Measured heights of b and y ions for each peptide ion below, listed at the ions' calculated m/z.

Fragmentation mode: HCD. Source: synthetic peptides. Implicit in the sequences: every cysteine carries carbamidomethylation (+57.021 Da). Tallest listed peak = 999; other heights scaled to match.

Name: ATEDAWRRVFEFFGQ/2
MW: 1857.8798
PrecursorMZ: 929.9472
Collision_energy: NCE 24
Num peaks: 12
147.0764 47 y1
204.0979 63 y2
351.1663 53 y3
498.2347 44 y4
616.8122 33 b10 2+
681.3335 290 b11 2+
721.8701 999 y11 2+
754.8677 60 b12 2+
779.3835 281 y12 2+
828.4019 108 b13 2+
856.9126 234 b14 2+
1029.5153 55 y8

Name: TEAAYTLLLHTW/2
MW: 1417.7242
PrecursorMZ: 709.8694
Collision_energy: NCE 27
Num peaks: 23
205.0972 110 y1
231.0975 999 b2
302.1347 779 b3
306.1448 181 y2
373.1718 381 b4
443.2037 413 y3
523.7871 29 y8 2+
536.2351 88 b5
556.2878 206 y4
557.3006 39 b10 2+
607.8244 20 b11 2+
637.2828 59 b6
669.3719 318 y5
750.3668 30 b7
782.4559 293 y6
863.4509 27 b8
883.5036 742 y7
1046.5669 635 y8
1113.5939 43 b10
1117.6040 415 y9
1188.6411 682 y10
1214.6416 72 b11
1317.6837 15 y11

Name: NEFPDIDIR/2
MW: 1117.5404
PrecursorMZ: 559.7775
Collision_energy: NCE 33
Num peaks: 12
175.1190 79 y1
244.0928 444 b2
288.2030 523 y2
364.7005 184 y6 2+
391.1612 223 b3
403.2299 30 y3
438.2347 38 y7 2+
516.3140 195 y4
631.3409 117 y5
728.3937 999 y6
875.4622 311 y7
1004.5048 8 y8

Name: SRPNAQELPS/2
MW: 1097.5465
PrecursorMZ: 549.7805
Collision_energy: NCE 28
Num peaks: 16
106.0499 3 y1
203.1026 999 y2
244.1404 27 b2
263.6403 5 b5 2+
316.1867 40 y3
327.6695 38 b6 2+
392.1908 172 b7 2+
445.2293 2 y4
448.7329 90 b8 2+
455.2361 8 b4
497.2592 23 b9 2+
526.2732 17 b5
654.3318 43 b6
783.3744 290 b7
855.4207 7 y8
896.4584 685 b8

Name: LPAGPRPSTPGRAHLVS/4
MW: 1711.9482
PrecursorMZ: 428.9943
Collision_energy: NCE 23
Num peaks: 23
205.1183 86 y2
211.1441 64 b2
282.1812 9 b3
296.6819 4 b6 2+
318.2024 5 y3
339.2027 4 b4
418.7405 27 y8 2+
439.2481 8 b9 2+
458.9249 10 y13 3+
465.9250 767 b14 3+
469.2643 3 y9 2+
477.9320 41 y14 3+
501.6111 314 y15 3+
503.6197 461 b15 3+
533.9620 999 y16 3+
536.6425 49 b16 3+
561.3067 9 y11 2+
687.8837 3 y13 2+
698.3839 226 b14 2+
716.3944 23 y14 2+
751.9130 15 y15 2+
754.9258 22 b15 2+
836.4737 5 y8

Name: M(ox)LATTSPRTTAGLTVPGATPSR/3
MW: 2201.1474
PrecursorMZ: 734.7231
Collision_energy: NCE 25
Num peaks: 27
175.1190 27 y1
261.1267 208 b2
332.1638 136 b3
343.1850 416 y7 2+
359.2037 20 y3
392.7192 25 y8 2+
433.2115 50 b4
460.2514 16 y4
531.2885 14 y5
534.2592 16 b5
588.3100 76 y6
602.8032 52 b12 2+
621.2913 19 b6
659.3452 90 b13 2+
685.3628 999 y7
709.8690 98 b14 2+
759.4033 18 b15 2+
784.4312 53 y8
791.4390 45 y16 2+
807.9296 13 b16 2+
834.9550 63 y17 2+
885.4789 195 y9
936.0027 275 y19 2+
971.5212 339 y20 2+
1204.5990 18 b12
1418.7308 26 b14
1517.7992 66 b15

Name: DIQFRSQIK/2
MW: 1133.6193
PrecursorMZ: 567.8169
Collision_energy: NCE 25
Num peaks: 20
147.1128 497 y1
229.1183 219 b2
260.1969 193 y2
357.1768 142 b3
374.1928 9 b6 2+
388.2554 12 y3
389.7321 10 y6 2+
438.2221 76 b7 2+
453.7614 471 y7 2+
475.2875 79 y4
494.7642 43 b8 2+
504.2453 12 b4
510.3035 999 y8 2+
631.3886 91 y5
660.3464 77 b5
747.3784 32 b6
778.4570 228 y6
875.4370 359 b7
906.5156 251 y7
988.5211 458 b8

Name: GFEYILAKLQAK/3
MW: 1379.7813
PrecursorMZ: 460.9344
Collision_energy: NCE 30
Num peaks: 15
147.1128 192 y1
205.0972 454 b2
218.1499 120 y2
329.7159 77 y6 2+
334.1397 28 b3
346.2085 113 y3
386.2580 316 y7 2+
442.8000 355 y8 2+
459.2926 257 y4
524.3317 515 y9 2+
587.3875 306 y5
588.8530 803 y10 2+
658.4246 731 y6
771.5087 999 y7
884.5928 294 y8

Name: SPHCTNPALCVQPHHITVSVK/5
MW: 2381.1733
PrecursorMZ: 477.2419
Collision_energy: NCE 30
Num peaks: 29
147.1128 500 y1
185.0921 85 b2
246.1812 110 y2
322.1510 54 b3
333.2133 233 y3
339.8662 38 y9 3+
349.1398 288 b6 2+
392.2398 212 y7 2+
397.6661 248 b7 2+
432.2816 156 y4
433.1847 130 b8 2+
460.7693 294 y8 2+
468.9187 55 y12 3+
489.7267 103 b9 2+
506.6134 41 y13 3+
509.2956 999 y9 2+
533.3293 283 y5
562.6434 400 y15 3+
583.2293 189 b5
622.8591 243 y11 2+
646.4134 230 y6
697.2722 436 b6
702.8745 430 y12 2+
759.4165 264 y13 2+
783.4723 451 y7
794.9351 191 y14 2+
865.3621 32 b8
920.5312 40 y8
1017.5840 338 y9

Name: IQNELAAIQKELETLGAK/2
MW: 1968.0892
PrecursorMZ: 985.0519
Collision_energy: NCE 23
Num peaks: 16
147.1128 223 y1
242.1499 288 b2
275.1714 646 y3
485.2354 232 b4
489.3031 788 y5
598.3195 293 b5
669.3566 280 b6
740.3937 622 b7
853.4778 600 b8
864.4805 967 y16 2+
911.9991 595 b17 2+
988.5673 786 y9
1116.6259 874 y10
1229.7100 309 y11
1300.7471 999 y12
1371.7842 863 y13

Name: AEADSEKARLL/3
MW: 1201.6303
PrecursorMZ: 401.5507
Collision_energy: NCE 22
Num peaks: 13
132.1019 16 y1
201.0870 132 b2
272.1241 4 b3
300.7132 3 y5 2+
408.7505 60 y7 2+
466.2640 55 y8 2+
472.3242 19 y4
501.7826 999 y9 2+
566.3038 399 y10 2+
600.4191 11 y5
729.4617 3 y6
816.4938 7 y7
931.5208 3 y8

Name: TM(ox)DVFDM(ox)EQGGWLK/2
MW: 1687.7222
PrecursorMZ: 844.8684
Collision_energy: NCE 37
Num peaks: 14
147.1128 182 y1
249.0903 543 b2
260.1969 207 y2
364.1173 999 b3
446.2762 126 y3
463.1857 102 b4
503.2976 141 y4
560.3191 360 y5
610.2542 17 b5
688.3777 125 y6
817.4203 138 y7
964.4557 58 y8
1079.4827 88 y9
1226.5510 107 y10